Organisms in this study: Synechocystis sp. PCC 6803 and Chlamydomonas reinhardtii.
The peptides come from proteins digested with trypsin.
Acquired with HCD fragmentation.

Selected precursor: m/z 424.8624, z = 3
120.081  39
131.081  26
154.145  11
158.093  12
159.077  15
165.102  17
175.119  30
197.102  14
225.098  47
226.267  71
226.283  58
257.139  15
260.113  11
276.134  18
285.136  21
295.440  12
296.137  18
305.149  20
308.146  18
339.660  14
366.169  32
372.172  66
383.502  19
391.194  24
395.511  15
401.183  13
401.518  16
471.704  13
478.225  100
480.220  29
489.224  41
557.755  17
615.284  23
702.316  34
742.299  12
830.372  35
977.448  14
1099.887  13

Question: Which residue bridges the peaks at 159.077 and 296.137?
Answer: That is a gap of 137.060, so it matches histidine (H) (residue mass 137.059).

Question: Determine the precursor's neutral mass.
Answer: Using (m/z − 1.00728) × 3, the mass is 1271.565 Da.

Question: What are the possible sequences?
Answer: ASHFQSHSSER 0.99

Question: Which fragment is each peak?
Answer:
120.081 Imm-F
131.081 a2
158.093 y1-NH3
159.077 b2
175.119 y1
197.102 internal-SH-CO
225.098 internal-SH
257.139 internal-HF-CO
276.134 internal-FQ
285.136 internal-HF
296.137 b3
308.146 y5++
372.172 y9+++
391.194 y3
401.183 y10+++
401.518 y10+++ iso1
478.225 y4
480.220 y8-H2O++
489.224 y8++
557.755 y9++
615.284 y5
702.316 y6
830.372 y7
977.448 y8